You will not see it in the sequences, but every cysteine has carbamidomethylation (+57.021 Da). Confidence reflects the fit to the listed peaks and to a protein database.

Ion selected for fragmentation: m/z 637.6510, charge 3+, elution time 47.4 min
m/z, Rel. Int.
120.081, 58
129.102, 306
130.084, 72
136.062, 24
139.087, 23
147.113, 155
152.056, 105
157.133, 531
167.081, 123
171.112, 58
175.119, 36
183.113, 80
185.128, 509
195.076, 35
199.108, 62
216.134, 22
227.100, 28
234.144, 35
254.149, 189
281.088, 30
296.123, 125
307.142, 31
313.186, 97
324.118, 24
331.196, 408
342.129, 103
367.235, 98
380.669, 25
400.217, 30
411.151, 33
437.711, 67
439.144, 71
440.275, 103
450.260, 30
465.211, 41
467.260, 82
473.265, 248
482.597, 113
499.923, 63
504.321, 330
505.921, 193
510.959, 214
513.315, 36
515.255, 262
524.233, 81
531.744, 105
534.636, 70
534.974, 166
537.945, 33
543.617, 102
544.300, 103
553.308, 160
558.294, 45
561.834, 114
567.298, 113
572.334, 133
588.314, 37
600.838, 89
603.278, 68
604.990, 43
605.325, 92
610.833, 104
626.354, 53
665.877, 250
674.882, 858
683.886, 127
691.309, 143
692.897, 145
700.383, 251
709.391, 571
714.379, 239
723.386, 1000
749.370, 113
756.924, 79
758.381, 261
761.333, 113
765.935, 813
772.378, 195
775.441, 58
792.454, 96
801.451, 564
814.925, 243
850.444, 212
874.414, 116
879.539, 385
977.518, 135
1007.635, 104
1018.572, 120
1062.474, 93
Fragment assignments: 129.102 [y1-H2O] | 130.084 [y1-NH3] | 147.113 [y1] | 157.133 [a2] | 185.128 [b2] | 216.134 [y2-H2O] | 234.144 [y2] | 313.186 [y3-H2O] | 324.118 [internal PED-H2O] | 331.196 [y3] | 342.129 [internal PED] | 367.235 [b4-H3PO4] | 400.217 [y4-H3PO4] | 440.275 [y8-H3PO4^2] | 465.211 [b4] | 467.260 [b9-H3PO4^2] | 504.321 [y9-H3PO4^2] | 544.300 [y9-H2O^2] | 553.308 [y9^2] | 561.834 [y10-H3PO4^2] | 604.990 [prec-H3PO4^3] | 605.325 [prec-H3PO4^3 iso1] | 610.833 [y10^2] | 626.354 [y11-H3PO4^2] | 674.882 [y12-H3PO4^2] | 691.309 [b6] | 749.370 [y6-H2O] | 758.381 [y13-H3PO4^2] | 814.925 [y14-H3PO4^2] | 850.444 [y15-H3PO4^2] | 874.414 [b15-NH3^2] | 879.539 [y8-H3PO4] | 977.518 [y8] | 1007.635 [y9-H3PO4]
Best match: LALS(ph)PEDKPIRLS(ph)PSK (very high)
Molecular formula: C78H137N21O30P2
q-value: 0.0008
From protein: Trinucleotide repeat-containing gene 18 protein (TNRC18, O15417)
Organism: Homo sapiens
Observed mass: 1909.931 Da

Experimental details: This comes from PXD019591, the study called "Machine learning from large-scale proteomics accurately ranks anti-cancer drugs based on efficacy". Sample source (organism): Homo sapiens. Urea lysis, trypsin digestion, Oasis HLB desalting, TiO2 phosphopeptide enrichment; LC-MS/MS on Dionex UltiMate 3000 with Q Exactive Plus, 60 min gradient, data-dependent HCD acquisition. Sample conditions: material: cancer cell line. Digested with trypsin. The mass spectrometer used for acquisition was Q Exactive Plus.